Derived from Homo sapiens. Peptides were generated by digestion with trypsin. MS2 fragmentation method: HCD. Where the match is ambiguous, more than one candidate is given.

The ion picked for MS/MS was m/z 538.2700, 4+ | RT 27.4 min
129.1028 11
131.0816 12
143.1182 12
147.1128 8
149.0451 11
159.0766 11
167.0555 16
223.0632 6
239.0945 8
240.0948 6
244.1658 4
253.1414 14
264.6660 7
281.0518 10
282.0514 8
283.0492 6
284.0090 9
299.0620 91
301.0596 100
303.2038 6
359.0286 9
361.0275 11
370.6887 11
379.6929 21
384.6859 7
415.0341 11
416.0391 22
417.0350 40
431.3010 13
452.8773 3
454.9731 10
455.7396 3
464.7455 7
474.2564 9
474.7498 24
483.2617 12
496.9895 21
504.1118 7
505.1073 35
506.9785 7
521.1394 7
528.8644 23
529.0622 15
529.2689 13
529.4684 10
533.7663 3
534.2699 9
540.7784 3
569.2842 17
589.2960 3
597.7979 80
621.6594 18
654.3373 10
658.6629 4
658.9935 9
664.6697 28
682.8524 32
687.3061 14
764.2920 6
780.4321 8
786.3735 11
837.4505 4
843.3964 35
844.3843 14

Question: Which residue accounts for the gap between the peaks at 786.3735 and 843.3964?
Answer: The spacing comes out at 57.0229. That corresponds to glycine (G), residue mass 57.0215.

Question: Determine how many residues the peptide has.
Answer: It contains 21 residues.

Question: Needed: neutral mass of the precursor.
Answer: By the relation M = (m/z − 1.00728) × 4, M is 2149.051 Da.

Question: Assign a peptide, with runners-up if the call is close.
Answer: GTENREVGIGGDQGPHDKGVK
Chance of being right: 99%

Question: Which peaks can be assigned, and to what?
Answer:
y1 147.1128
y3 303.2038
y4 431.3010
y7 780.4321
y8 837.4505
y9++ 483.2617
y10++ 540.7784
y11++ 569.2842
y12++ 597.7979
y13++ 654.3373
y14++ 682.8524
y18+++ 621.6594
y19+++ 664.6697
b2 159.0766
b6 687.3061
b7 786.3735
b8 843.3964
y1-H2O 129.1028
y9-H2O++ 474.2564
y9-NH3++ 474.7498
b7-H2O++ 384.6859
a2 131.0816
prec-H2O++++ 533.7663

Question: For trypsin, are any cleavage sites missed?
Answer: 2 in total, after R5 and K18.